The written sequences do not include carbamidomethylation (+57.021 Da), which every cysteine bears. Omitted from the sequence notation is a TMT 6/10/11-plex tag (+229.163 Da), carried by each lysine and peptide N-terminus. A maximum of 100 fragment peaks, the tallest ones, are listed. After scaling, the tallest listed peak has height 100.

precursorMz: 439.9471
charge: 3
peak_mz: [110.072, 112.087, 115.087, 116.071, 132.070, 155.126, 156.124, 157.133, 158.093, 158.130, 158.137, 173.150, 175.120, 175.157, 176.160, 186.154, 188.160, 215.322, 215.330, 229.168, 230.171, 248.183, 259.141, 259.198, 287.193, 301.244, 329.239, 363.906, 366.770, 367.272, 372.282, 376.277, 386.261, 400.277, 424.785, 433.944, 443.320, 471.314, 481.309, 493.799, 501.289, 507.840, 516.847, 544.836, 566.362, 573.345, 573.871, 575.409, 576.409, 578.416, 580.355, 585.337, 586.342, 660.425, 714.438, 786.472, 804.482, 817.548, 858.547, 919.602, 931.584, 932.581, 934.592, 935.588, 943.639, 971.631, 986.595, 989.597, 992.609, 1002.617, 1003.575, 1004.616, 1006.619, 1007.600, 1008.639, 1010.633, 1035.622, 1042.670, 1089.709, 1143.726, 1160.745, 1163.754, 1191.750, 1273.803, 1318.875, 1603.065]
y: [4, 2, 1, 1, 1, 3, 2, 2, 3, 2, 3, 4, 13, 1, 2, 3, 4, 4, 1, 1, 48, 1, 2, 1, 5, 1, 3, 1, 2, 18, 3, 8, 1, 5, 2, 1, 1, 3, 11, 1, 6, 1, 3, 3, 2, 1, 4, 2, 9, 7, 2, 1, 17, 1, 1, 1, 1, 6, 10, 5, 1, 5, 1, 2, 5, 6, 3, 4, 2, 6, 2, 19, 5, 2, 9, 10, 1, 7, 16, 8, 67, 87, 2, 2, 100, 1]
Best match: VGDKIATR (0.90)
Modifications: only the fixed ones
Mass error: +1.0 ppm
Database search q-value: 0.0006
Precursor neutral mass: 1316.819 Da
Peak annotations: 112.087 (immonium R-17), 158.093 (y1-17), 175.120 (y1), 230.171 (cleaved tag), 259.141 (y2-17), 301.244 (a1), 329.239 (b1), 386.261 (b2), 400.277 (y5-18^2+), 433.944 (parent-18^3+), 501.289 (b3), 817.548 (y5), 858.547 (b4), 932.581 (y6), 943.639 (a5), 971.631 (b5), 989.597 (y7), 1042.670 (b6), 1143.726 (b7)

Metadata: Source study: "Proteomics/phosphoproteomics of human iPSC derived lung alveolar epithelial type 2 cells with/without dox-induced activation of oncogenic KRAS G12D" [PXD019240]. The material is from Homo sapiens. The sample: strain: iPSC line with NKX2-1 GFP and SFTPC tdTomato reporters; material: iPSC-derived alveolar epithelial type 2 cells; genotype: doxycycline-inducible KRAS G12D in AAVS1; extract: whole proteome; tmt mix: doxycycline vs vehicle. Proteins were cut into peptides with trypsin. Instrument: Q Exactive HF-X. Fragment m/z values are singly charged equivalents where a charge could be assigned, and as recorded otherwise.